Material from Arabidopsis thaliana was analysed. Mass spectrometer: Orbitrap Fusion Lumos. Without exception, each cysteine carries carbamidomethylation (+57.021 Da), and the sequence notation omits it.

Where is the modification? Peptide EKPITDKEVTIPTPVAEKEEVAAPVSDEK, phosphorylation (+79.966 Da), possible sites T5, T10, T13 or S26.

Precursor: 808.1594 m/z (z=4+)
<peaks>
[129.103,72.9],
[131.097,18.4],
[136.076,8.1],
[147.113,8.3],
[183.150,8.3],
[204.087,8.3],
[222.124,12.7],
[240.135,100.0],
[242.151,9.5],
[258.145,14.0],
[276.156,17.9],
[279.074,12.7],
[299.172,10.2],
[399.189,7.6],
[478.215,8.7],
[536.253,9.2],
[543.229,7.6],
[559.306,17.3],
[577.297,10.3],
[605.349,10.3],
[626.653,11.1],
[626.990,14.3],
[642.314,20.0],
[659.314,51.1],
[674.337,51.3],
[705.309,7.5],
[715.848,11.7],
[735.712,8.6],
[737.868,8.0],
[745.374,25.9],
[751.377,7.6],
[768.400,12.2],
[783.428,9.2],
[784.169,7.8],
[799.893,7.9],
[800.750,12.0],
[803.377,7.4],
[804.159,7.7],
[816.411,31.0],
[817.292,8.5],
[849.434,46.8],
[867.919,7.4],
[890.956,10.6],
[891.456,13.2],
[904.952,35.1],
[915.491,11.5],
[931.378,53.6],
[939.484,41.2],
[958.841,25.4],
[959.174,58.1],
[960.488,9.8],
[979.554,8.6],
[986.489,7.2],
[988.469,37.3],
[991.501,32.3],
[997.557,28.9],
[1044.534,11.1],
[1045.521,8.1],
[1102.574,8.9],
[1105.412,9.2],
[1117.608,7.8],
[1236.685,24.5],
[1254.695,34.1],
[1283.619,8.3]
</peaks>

The modification must be on T13, not on T10, to fit y18++ at 988.469 and b11 at 1254.695. It is T13, and not T5, that fits y18++ at 988.469 and b11 at 1254.695. A modification at T13 accounts for y6 at 674.337, y7 at 745.374 and y8 at 816.411, whereas one at S26 does not. The modification is placed on T13, which gives EKPITDKEVTIPT[Phospho]PVAEKEEVAAPVSDEK.

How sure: 99%
Matched peaks:
129.103 → y1-H2O
147.113 → y1
240.135 → b2-H2O
242.151 → internal VAA
258.145 → b2
276.156 → y2
279.074 → internal PT[Phospho]
399.189 → internal PVSD
478.215 → y4
659.314 → y18+++
674.337 → y6
745.374 → y7
751.377 → y14++
816.411 → y8
849.434 → y16++
890.956 → y17-H3PO4++
891.456 → b16-H2O++
939.484 → y18-H3PO4++
988.469 → y18++
991.501 → y27+++
1236.685 → b11-H2O
1254.695 → b11